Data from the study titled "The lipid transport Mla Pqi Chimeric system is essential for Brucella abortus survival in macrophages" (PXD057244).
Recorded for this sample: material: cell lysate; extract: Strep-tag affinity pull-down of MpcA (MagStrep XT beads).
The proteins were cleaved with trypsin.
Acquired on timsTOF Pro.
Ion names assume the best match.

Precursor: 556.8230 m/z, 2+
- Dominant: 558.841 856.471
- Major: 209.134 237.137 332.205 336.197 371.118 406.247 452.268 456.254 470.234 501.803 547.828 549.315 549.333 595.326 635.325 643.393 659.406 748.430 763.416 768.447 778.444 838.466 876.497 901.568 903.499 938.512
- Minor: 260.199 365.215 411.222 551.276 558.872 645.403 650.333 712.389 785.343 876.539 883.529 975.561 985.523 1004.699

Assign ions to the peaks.
y5	551.276
y6	650.333
y7	763.416
y8	876.497
y9	975.561
b2	237.137
b7	778.444
b3-H2O	332.205
b6-H2O	645.403

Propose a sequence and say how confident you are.
HVILVTDSTK
P(correct): 99%